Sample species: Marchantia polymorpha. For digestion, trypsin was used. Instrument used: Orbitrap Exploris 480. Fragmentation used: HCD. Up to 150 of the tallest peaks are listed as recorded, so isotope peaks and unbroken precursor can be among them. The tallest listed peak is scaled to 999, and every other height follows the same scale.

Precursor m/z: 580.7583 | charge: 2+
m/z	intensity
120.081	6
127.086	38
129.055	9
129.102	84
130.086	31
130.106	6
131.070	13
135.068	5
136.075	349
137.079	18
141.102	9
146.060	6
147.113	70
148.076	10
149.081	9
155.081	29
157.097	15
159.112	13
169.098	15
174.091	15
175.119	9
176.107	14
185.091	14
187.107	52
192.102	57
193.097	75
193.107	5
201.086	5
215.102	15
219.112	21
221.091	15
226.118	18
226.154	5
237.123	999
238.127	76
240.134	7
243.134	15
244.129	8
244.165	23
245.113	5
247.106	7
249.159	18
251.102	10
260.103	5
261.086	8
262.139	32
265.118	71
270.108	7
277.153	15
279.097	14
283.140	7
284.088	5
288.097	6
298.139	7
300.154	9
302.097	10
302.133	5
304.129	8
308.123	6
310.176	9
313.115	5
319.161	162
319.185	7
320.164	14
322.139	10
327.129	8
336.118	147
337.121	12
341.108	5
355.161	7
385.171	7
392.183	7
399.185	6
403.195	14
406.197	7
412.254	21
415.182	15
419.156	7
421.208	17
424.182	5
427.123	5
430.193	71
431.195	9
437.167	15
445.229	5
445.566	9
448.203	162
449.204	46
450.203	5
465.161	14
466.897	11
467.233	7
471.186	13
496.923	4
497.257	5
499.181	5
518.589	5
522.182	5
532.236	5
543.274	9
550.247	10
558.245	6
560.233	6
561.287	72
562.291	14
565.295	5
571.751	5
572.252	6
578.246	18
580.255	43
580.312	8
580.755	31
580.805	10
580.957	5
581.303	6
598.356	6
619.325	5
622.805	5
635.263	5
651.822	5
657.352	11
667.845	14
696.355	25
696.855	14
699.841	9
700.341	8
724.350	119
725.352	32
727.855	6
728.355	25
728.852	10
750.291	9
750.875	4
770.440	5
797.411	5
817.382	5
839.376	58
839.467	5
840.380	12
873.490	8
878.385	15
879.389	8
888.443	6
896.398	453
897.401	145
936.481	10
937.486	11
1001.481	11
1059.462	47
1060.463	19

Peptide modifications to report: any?
No, none to report.

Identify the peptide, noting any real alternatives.
TYGDYIEGDK
ID confidence: 99%

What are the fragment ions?
y1-H2O	129.102
y1-NH3	130.086
y1-H2O isotope	130.106
imm Y	136.075
imm Y isotope	137.079
y1	147.113
int YG-CO	193.097
int YG	221.091
a2	237.123
a2 isotope	238.127
int IE	243.134
y2-H2O	244.129
y2-NH3	245.113
b2-H2O	247.106
int YI-CO	249.159
int DY-CO	251.102
y2	262.139
b2	265.118
int YI	277.153
int DY	279.097
int EGD-H2O	284.088
int IEG	300.154
int EGD	302.097
y3-NH3	302.133
b3-H2O	304.129
y3	319.161
y3 isotope	320.164
b3	322.139
int YGD	336.118
int YGD isotope	337.121
int DYI	392.183
int YIE	406.197
int IEGD	415.182
b4-H2O	419.156
y4-H2O	430.193
y4-H2O isotope	431.195
b4	437.167
y4	448.203
int GDYI	449.204
int GDYI isotope	450.203
int YGDY	499.181
y5-H2O	543.274
y5	561.287
y5 isotope	562.291
precursor-H2O++	571.751
precursor-H2O++ isotope	572.252
precursor++	580.755
y6	724.350
y6 isotope	725.352
y7	839.376
y7 isotope	840.380
y8-H2O	878.385
y8-H2O isotope	879.389
y8	896.398
y8 isotope	897.401
y9	1059.462
y9 isotope	1060.463

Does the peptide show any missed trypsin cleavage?
None present.